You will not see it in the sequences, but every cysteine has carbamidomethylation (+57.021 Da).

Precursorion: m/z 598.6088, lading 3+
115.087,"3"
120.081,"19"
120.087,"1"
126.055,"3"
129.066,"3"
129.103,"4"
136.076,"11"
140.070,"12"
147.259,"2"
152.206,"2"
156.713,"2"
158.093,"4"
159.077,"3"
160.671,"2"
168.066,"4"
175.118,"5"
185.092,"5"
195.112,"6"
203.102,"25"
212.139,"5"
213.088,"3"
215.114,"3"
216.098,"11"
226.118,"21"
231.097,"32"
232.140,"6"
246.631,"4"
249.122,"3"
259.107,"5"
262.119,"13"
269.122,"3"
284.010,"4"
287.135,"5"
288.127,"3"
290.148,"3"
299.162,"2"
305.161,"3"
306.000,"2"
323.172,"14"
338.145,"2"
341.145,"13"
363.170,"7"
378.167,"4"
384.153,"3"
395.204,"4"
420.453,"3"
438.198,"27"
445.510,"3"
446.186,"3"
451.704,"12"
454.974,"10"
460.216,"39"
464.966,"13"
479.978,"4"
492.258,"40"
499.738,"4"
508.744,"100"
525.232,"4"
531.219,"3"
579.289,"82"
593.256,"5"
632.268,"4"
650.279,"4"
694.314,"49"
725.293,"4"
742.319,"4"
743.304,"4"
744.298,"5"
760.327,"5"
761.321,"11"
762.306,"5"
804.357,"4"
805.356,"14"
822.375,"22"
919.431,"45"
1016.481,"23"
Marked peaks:
- y9++, 508.744
- y5, 579.289
- y6, 694.314
- y8, 919.431
- y4, 492.258
- y8++, 460.216
- b2, 231.097
- internal PPQD, 438.198
- a2, 203.102
- y9, 1016.481
- y7, 822.375
- internal QP, 226.118
- imm(F), 120.081
- internal QPP, 323.172
- y7-NH3, 805.356
- internal PQD, 341.145
- internal FN, 262.119
- y8-NH3++, 451.704
- imm(Y), 136.076
- internal NT, 216.098
- internal PP, 195.112
- y2, 232.140
- b5, 593.256
- b7-H2O, 760.327
- internal TGQ, 287.135
- internal SP, 185.092
- y1, 175.118
- b6, 650.279
- y4++, 246.631
- y9-H2O++, 499.738
- internal PPQDS, 525.232
- b3, 378.167
- y3, 395.204
- y7-H2O, 804.357
- b6-H2O, 632.268
- y1-NH3, 158.093
- y2-NH3, 215.114
- internal TG, 159.077
- y5++, 290.148
- internal TGQ-H2O, 269.122
- b2-H2O, 213.088
Rank 1: TEFNTGQPPQDSPYGR, probability 0.99
Formula: C77H112N22O28 | Matched intensity: 83% | Protein: Phytanoyl-CoA hydroxylase-interacting protein (PHYHIP, Q92561) | Taxon: Homo sapiens | Precursor neutral mass: 1792.805 Da | Order not shown by the fragments: T1-E2, N4-T5

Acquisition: The sample is from Homo sapiens. The peptide ions were fragmented by HCD.